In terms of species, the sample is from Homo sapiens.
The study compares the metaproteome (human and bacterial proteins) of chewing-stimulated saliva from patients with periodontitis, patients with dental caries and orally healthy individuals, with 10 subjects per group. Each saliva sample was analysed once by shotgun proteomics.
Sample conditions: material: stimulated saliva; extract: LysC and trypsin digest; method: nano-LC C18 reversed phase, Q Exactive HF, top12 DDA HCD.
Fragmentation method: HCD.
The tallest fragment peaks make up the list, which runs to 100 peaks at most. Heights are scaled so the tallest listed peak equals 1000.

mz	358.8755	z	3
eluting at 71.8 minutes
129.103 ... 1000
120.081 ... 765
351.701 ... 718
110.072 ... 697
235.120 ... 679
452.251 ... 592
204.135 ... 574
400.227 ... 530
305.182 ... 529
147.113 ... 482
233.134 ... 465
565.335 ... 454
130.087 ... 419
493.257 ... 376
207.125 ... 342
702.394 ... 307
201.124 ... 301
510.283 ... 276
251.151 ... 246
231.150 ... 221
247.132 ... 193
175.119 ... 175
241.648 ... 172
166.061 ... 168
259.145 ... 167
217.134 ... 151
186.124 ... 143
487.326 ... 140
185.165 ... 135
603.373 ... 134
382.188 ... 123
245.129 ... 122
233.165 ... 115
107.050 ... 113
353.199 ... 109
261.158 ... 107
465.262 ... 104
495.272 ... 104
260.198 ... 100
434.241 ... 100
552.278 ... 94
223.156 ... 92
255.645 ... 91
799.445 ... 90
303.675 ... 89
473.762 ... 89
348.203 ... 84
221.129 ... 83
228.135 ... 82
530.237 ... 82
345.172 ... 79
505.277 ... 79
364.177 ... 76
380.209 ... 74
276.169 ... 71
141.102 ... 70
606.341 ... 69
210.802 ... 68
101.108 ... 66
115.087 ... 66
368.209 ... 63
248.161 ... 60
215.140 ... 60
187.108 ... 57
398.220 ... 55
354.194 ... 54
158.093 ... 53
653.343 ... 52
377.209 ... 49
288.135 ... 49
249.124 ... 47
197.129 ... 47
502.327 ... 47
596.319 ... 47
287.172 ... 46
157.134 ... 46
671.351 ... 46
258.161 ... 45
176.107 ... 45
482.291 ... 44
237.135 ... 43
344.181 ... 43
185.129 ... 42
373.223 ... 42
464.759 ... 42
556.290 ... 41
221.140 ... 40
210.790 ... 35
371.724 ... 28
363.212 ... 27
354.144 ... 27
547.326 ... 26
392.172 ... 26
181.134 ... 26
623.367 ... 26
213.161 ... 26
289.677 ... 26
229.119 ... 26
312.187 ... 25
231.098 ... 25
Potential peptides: {"KFPHLFTGK": 0.99}
PTMs: none; Formula: C53H79N13O11; Intensity explained: 75%; Bond coverage: 8 of 8; Stretches of unproven order: none
What each peak is: 101.108 a1 | 110.072 imm(H) | 120.081 imm(F) | 129.103 y1-H2O | 130.087 y1-NH3 | 147.113 y1 | 186.124 y2-H2O | 187.108 y2-NH3 | 204.135 y2 | 207.125 int PH-CO | 217.134 int FP-CO | 221.129 int FT-CO | 223.156 int HL-CO | 233.165 int LF-CO | 235.120 int PH | 245.129 int FP | 247.132 b4-NH3^2 | 249.124 int FT | 251.151 int HL | 255.645 b4^2 | 258.161 b2-H2O | 259.145 b2-NH3 | 261.158 int LF | 276.169 b2 | 287.172 y3-H2O | 303.675 b5-NH3^2 | 305.182 y3 | 312.187 b5^2 | 348.203 int PHL | 351.701 y6^2 | 353.199 parent-NH3^3 | 373.223 b3 | 377.209 b6-NH3^2 | 382.188 int FPH | 398.220 int HLF | 400.227 y7^2 | 434.241 y4-H2O | 452.251 y4 | 464.759 b8^2 | 473.762 y8^2 | 482.291 a4 | 493.257 b4-NH3 | 495.272 int FPHL | 510.283 b4 | 547.326 y5-H2O | 565.335 y5 | 596.319 int PHLFT | 606.341 b5-NH3 | 623.367 b5 | 653.343 int PHLFTG | 702.394 y6 | 799.445 y7